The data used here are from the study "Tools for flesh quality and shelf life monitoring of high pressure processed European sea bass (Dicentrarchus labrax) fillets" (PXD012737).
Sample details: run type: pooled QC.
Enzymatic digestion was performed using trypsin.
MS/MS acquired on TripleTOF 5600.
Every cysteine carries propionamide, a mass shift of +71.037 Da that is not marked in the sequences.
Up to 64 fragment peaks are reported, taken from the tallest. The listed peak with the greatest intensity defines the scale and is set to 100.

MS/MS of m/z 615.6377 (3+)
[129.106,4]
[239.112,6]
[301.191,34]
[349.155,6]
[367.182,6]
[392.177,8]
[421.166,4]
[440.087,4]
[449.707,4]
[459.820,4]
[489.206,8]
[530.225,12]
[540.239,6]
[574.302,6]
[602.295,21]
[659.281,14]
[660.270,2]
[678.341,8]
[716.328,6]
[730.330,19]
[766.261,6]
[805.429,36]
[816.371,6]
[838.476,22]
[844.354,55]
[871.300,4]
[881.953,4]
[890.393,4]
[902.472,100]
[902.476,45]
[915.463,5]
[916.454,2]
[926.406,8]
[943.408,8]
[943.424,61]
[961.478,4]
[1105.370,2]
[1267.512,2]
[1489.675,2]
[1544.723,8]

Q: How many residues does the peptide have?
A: It contains 16 residues.

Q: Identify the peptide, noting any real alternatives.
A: THQYEANVPPM(+15.99)FIPGK 0.99

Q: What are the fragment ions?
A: 943.424 (b(8)), 844.354 (b(7)), 902.476 (y(8)), 805.429 (y(7)), 301.191 (y(3)), 730.330 (b(6)), 659.281 (b(5)), 926.406 (b(8)-NH3), 1544.723 (b(13)), 239.112 (b(2)), 716.328 (b(12)^2), 349.155 (b(3)-H2O)